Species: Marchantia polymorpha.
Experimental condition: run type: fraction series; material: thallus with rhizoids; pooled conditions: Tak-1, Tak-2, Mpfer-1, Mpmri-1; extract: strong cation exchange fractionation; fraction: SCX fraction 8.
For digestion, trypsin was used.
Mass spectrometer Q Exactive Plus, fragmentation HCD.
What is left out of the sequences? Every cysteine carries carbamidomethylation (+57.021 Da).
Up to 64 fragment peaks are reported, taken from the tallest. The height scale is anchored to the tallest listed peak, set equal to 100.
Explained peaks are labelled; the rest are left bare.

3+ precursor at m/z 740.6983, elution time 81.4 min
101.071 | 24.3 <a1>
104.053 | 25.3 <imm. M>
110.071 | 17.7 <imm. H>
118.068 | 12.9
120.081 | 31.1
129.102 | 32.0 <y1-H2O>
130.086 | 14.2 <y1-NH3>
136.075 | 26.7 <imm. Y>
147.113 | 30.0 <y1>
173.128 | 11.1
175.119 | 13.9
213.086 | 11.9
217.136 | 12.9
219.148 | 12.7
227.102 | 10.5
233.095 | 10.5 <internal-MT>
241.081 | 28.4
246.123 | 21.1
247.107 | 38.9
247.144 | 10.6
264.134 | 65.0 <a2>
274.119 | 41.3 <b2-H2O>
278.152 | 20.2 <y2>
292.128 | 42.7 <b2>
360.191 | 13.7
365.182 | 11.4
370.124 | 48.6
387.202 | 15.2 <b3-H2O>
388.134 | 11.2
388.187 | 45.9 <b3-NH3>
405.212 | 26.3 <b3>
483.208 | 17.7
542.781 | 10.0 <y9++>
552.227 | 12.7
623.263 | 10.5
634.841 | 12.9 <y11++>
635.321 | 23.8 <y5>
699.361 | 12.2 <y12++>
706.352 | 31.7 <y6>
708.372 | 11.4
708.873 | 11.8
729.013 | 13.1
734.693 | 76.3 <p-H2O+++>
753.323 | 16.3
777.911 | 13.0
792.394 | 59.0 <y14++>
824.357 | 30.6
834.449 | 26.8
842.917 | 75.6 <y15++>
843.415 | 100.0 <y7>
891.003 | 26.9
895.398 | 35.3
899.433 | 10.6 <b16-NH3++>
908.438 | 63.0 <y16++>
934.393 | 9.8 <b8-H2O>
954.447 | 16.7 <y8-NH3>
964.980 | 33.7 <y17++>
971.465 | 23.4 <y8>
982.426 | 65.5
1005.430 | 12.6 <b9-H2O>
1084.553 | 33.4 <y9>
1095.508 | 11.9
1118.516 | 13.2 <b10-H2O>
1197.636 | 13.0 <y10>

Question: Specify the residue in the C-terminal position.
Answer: Lysine [K].

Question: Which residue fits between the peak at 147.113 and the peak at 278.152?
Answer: gap=131.039; residue=methionine (M); residue mass=131.040

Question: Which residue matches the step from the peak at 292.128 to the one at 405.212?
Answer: Observed difference: 113.084. Matching residue: leucine or isoleucine (L/I). Residue mass: 113.084.

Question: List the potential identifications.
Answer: QYIMTGEEALLQHATQQMK, 99%

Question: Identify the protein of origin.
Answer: MHD1 domain-containing protein (Mp_4g07000, A0AAF6B799), residues 447 to 465.

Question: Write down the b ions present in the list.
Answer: b2 and b3.